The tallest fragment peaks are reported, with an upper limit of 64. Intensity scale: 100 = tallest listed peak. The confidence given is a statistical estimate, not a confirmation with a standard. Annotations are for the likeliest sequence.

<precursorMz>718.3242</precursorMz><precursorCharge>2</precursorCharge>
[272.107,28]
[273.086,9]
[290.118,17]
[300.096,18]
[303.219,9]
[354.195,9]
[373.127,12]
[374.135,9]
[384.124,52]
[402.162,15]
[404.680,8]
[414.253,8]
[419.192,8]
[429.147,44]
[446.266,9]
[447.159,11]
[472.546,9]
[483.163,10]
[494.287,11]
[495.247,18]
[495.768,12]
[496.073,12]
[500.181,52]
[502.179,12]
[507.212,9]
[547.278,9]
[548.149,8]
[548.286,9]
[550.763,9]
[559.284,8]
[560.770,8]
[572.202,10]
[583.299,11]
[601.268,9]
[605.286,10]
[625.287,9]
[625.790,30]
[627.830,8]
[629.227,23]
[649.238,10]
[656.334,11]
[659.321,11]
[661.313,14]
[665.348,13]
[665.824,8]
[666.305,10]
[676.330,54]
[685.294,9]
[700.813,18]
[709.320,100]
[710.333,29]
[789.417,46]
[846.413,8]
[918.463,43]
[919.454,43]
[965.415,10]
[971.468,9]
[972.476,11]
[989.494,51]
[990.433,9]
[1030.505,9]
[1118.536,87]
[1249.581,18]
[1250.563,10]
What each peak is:
mz,ion
303.219,y2 +RK
547.278,y4 +DE
676.330,y5 +E
789.417,y6 +L
918.463,y7 +E
989.494,y8 +A
495.247,y8²⁺
1118.536,y9 +E
1249.581,y10 +M
625.287,y10²⁺
447.159,b3 +E(cam)ME
414.253,y3-H2O
971.468,y8-H2O
972.476,y8-NH3
550.763,y9-H2O²⁺
300.096,b2-H2O
429.147,b3-H2O
500.181,b4-H2O
629.227,b5-H2O
290.118,a2
709.320,parent-H2O²⁺
Proposed sequence: E(cam)MEAELEDERK
How sure: moderate, 75%
Also possible: (cam)-EMEAELEDERK [very weak, 15%]
The site of the modification is ambiguous.

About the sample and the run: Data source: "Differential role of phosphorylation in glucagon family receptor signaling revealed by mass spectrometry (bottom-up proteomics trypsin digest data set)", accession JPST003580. The biological source of the sample is Homo sapiens. Experimental condition: strain: FreeStyle 293-F; material: cells; treatment: vehicle (DMSO); time: 10 min. The enzyme used for digestion was trypsin.